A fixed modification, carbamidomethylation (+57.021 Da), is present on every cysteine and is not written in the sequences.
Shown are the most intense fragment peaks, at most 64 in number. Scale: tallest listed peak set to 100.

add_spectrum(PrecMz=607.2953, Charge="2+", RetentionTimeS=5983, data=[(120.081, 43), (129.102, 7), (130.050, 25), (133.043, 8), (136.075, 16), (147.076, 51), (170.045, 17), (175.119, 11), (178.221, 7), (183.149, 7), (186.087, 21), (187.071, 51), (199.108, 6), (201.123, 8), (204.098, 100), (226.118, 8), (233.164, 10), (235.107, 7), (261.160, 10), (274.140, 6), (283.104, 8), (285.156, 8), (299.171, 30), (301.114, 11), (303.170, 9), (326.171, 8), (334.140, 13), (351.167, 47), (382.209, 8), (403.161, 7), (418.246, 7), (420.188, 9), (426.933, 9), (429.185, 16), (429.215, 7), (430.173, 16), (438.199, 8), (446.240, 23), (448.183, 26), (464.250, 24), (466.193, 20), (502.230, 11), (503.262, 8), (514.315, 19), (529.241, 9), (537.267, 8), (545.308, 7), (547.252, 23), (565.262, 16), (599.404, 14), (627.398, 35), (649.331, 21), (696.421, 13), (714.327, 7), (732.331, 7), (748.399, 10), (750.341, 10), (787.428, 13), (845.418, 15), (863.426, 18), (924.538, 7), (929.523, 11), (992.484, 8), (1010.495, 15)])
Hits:
* SGSSFVGQLFGQ, 99%
Mods: none
Molecular formula: C54H80N14O18
Mass error: -1.2 ppm
Explained intensity: 66%
Backbone bonds with an ion: 6 of 11
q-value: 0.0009
Protein match: Carbohydrate sulfotransferase 4 (CHST4, Q8NCG5)
Protein positions: 53-64
Organism: Homo sapiens
Measured neutral mass: 1212.576 Da
Specificity: one end was not made by the enzyme
Order not fixed by the main ion series: S1-F5, G7-Q8
Fragment annotation: 204.10 y2 | 187.07 y2-NH3 | 147.08 y1 | 351.17 y3 | 120.08 imm F | 299.17 int. GQL | 448.18 b5-H2O | 130.05 y1-NH3 | 464.25 y4 | 446.24 y4-H2O | 547.25 b6-H2O | 186.09 y2-H2O | 649.33 y6 | 466.19 b5 | 863.43 b9 | 565.26 b6 | 1010.50 b10 | 845.42 b9-H2O | 334.14 y3-NH3 | 301.11 b4-H2O | 750.34 b8 | 261.16 int. LF | 233.16 int. LF-CO | 748.40 y7 | 285.16 int. VGQ | 992.48 b10-H2O | 537.27 a6 | 438.20 a5 | 235.11 int. SF | 732.33 b8-H2O

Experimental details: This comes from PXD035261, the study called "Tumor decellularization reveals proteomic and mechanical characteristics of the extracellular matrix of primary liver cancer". Species of origin: Homo sapiens. The study characterizes the extracellular matrix of primary liver cancers (hepatocellular carcinoma and cholangiocarcinoma) by decellularizing tumor and adjacent liver tissue and profiling the matrix proteome, alongside mechanical testing. Tumor and adjacent non-tumor matrix scaffolds from patients were analyzed by label-free proteomics, some with repeat injections. The digestion used trypsin. Recorded with HCD fragmentation (instrument: Orbitrap Fusion Lumos).